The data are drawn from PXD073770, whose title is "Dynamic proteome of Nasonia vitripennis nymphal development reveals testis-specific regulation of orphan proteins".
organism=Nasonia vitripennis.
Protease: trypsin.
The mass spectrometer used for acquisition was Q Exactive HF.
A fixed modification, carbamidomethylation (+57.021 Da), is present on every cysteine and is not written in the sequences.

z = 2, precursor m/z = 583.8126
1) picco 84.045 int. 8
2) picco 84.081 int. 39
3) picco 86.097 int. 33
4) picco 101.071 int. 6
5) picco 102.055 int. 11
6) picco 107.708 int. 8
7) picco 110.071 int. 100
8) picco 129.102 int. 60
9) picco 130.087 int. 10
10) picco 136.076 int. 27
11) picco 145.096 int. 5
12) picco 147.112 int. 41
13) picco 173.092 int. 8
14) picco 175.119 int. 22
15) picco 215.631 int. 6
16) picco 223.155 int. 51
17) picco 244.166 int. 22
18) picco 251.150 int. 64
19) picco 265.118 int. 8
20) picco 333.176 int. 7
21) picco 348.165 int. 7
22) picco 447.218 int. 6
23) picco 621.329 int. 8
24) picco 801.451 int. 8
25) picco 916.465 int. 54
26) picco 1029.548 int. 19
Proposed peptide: HLDGVVVNGEK
Assignment confidence: 99%
Could also be: none
Mods: none
Molecular formula: C50H83N15O17
Mass error: +1.3 ppm
Explained intensity: 82%
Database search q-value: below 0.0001
Protein: Rab proteins geranylgeranyltransferase component A (100116455, A0A7M7G2A1)
Residues: 331-341
Species: Nasonia vitripennis
Observed mass: 1165.611 Da
Assignments:
y1	147.112
y3	333.176
y4	447.218
y8	801.451
y9	916.465
y10	1029.548
b2	251.150
b6	621.329
y1-H2O	129.102
y1-NH3	130.087
b3-H2O	348.165
a2	223.155
imm E-H2O	84.045
imm K-NH3	84.081
imm L/I	86.097
imm E	102.055
imm H	110.071